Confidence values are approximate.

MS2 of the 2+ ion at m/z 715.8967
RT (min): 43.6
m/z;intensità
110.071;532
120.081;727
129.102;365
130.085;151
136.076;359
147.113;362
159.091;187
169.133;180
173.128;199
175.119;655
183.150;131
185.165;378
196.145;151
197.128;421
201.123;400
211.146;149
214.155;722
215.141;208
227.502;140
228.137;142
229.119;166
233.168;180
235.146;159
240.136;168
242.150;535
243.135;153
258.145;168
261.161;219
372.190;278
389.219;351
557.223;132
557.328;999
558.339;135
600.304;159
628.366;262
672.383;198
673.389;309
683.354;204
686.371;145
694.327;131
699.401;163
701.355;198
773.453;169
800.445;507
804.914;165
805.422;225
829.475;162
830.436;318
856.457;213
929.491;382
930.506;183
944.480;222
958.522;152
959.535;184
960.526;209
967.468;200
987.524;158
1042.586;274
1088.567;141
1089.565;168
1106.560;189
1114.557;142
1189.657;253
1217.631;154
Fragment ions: 147.113 y1 +K, 557.328 y5, 628.366 y6 +A, 699.401 y7 +A, 800.445 y8 +T, 929.491 y9 +E, 1042.586 y10 +L, 1189.657 y11 +F, 242.150 b2 +QL, 389.219 b3 +F, 129.102 y1-18, 130.085 y1-17, 258.145 y2-18, 372.190 b3-17, 856.457 b8-18, 214.155 a2, 240.136 int(AAP), 120.081 imm F
Match: QLFLETAAPAIEK [near certain]
Modifications: none
Elemental formula: C66H107N15O20
Calculated mass: 1429.7817 Da
Precursor error: -2.0 ppm
Backbone bonds with an ion: 8 of 12
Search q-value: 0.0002
Source protein: MRPL41 protein (MRPL41, A5PJ71)
Location: 88-100
Taxon: Bos taurus
Observed mass: 1429.779 Da
Order taken from the database: Q1-L2, P9-E12

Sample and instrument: Organism of origin: Bos taurus. Sample conditions: strain: Holstein; material: rumen epithelium. Digestion of the proteins employed trypsin. Spectra were recorded on Q Exactive HF using HCD fragmentation.